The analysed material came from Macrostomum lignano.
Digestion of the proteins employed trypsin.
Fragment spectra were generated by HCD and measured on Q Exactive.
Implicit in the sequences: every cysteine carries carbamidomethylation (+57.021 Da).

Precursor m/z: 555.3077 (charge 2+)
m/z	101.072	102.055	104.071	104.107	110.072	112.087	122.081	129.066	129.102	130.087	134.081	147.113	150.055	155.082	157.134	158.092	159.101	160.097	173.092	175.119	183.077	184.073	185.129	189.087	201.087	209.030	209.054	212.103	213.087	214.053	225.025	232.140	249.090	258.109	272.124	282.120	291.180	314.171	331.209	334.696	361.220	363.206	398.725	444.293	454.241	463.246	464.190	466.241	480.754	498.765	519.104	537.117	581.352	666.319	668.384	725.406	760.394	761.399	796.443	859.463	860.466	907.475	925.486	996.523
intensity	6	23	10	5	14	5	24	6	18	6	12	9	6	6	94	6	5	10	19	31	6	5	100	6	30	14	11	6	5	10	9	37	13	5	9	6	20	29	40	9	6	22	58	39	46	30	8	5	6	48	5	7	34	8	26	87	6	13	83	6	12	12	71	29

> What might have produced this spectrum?
LAEAGSHLVGR
P(correct): 99%

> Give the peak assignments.
175.119 y1
232.140 y2
331.209 y3
444.293 y4
581.352 y5
291.180 y5 2+
668.384 y6
334.696 y6 2+
725.406 y7
363.206 y7 2+
796.443 y8
398.725 y8 2+
925.486 y9
463.246 y9 2+
996.523 y10
498.765 y10 2+
185.129 b2
314.171 b3
666.319 b7
158.092 y1-NH3
907.475 y9-H2O
454.241 y9-H2O 2+
761.399 b8-H2O
860.466 b9-H2O
157.134 a2
101.072 AG-CO internal
129.066 AG internal
173.092 AE-CO internal
183.077 AE-H2O internal
201.087 AE internal
258.109 EAG internal
272.124 AEA internal
282.120 GSH internal
102.055 Imm-E
110.072 Imm-H
112.087 Imm-R-NH3

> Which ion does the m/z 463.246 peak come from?
What appears at m/z 463.246 is y9 2+, namely the last 9 residues (EAGSHLVGR), charge 2+.